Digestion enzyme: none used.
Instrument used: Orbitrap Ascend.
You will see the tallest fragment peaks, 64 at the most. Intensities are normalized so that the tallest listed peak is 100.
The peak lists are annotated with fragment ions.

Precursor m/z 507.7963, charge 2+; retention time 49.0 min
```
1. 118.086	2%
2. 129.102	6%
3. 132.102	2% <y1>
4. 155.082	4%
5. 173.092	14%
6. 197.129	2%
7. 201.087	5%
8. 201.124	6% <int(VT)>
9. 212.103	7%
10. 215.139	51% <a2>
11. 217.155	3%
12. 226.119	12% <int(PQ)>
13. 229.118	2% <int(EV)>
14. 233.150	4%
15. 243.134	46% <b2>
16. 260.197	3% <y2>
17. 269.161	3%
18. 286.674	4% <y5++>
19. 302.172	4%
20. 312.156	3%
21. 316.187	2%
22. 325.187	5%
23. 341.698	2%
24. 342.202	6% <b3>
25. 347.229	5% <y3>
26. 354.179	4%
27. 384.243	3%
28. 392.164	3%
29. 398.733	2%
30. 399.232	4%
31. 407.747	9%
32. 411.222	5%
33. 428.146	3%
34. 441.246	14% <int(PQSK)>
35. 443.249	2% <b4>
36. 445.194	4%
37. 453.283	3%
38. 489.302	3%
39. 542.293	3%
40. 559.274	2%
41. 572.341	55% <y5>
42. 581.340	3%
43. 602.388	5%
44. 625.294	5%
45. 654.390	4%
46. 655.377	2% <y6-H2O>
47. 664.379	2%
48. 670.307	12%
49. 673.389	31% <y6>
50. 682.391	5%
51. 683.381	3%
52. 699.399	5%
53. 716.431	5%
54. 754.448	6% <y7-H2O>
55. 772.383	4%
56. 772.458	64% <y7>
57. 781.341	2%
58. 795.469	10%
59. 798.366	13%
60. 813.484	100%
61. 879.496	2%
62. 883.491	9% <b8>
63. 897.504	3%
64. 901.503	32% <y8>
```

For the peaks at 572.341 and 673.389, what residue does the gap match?
The separation is 101.048, consistent with threonine (T) at residue mass 101.048.

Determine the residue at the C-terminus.
Leucine or isoleucine [L/I].

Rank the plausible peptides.
#1 IEVTPQSKI | 0.99
Probably co-isolated: AEPNLKQTI/2 at m/z 507.29, with b2 201.087 | y2 233.150 | y4 489.302 | y5 602.388 | y6 716.431 | y7 813.484